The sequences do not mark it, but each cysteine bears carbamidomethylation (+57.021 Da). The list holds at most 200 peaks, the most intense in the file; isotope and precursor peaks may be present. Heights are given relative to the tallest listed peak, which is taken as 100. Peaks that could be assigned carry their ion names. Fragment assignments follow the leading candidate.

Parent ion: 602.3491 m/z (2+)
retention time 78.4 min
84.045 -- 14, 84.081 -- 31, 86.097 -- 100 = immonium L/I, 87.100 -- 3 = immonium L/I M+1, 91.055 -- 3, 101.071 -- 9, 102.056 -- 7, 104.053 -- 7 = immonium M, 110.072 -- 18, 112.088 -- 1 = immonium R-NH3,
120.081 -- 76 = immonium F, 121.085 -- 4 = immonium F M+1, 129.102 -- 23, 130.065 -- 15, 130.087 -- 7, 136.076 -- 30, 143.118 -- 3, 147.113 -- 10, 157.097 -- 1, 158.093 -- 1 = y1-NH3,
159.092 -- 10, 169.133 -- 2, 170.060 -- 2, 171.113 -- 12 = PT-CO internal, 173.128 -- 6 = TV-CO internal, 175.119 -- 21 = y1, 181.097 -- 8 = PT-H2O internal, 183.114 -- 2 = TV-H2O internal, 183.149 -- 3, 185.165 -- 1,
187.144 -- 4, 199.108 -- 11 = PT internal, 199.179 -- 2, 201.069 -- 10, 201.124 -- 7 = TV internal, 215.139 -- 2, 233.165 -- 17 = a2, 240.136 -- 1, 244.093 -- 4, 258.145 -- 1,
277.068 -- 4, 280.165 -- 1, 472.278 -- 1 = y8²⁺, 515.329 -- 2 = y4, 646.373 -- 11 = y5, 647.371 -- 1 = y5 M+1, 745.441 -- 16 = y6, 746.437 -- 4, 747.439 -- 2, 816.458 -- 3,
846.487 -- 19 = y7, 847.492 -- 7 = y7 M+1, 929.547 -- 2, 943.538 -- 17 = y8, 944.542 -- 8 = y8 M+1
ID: FLPTVMNLLR
Confidence in the match: very high
Close rivals: none in contention
Calculated monoisotopic mass: 1202.6846 Da
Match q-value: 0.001
Neutral mass: 1202.684 Da
Residues whose order the peaks leave open: F1-L2, N7-L9

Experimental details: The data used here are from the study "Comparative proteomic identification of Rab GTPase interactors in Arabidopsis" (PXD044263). Source organism: Arabidopsis thaliana. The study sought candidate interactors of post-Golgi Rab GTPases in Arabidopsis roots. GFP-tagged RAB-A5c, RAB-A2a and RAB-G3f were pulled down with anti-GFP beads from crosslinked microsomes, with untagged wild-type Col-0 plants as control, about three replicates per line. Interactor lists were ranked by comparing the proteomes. Conditions of this sample: strain: Col-0; material: roots; treatment: naphthyl acetic acid; dose: 5 µM; time: 3 days after treatment (17 days growth); medium: 0.3x Murashige and Skoog, 1% sucrose, liquid; extract: anti-GFP co-immunoprecipitation of crosslinked microsomes. Digestion of the proteins employed trypsin. These spectra were measured on Q Exactive.